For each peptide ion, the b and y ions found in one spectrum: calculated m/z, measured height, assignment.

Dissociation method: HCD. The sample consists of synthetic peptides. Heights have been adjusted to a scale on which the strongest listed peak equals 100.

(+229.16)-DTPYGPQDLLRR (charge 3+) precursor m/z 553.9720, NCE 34
166.114	2	y2++
175.119	59	y1
222.656	3	y3++
279.198	100	y4++
331.220	3	y2
336.711	7	y5++
345.197	25	b1
444.304	6	y3
446.245	60	b2
449.267	23	y7++
477.778	22	y8++
557.388	8	y4
559.309	4	y9++
607.836	18	y10++
658.359	41	y11++
672.415	6	y5
706.361	32	b4
743.399	31	b11++
763.382	48	b5
800.474	2	y6
954.548	3	y8
988.494	2	b7
1103.521	12	b8

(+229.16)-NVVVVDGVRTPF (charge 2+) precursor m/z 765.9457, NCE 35
263.139	28	y2
344.213	45	b1
364.187	6	y3
443.282	44	b2
520.288	4	y4
542.350	42	b3
584.356	29	b9++
619.356	1	y5
634.880	9	b10++
641.418	31	b4
676.378	100	y6
683.406	3	b11++
740.487	13	b5
791.405	7	y7
855.514	47	b6
890.473	10	y8
912.535	10	b7
989.541	14	y9
1011.604	5	b8
1088.610	15	y10
1187.678	8	y11

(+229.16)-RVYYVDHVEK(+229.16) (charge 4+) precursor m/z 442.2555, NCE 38
193.639	2	b1++
324.705	2	b3++
371.226	2	y4++
373.540	2	y7+++
376.276	19	y1
386.271	1	b1
388.212	4	b7+++
406.237	6	b4++
455.771	5	b5++
505.318	42	y2
513.284	100	b6++
559.806	1	y7++
581.814	8	b7++
604.387	8	y3
811.466	1	b4
1025.562	4	b6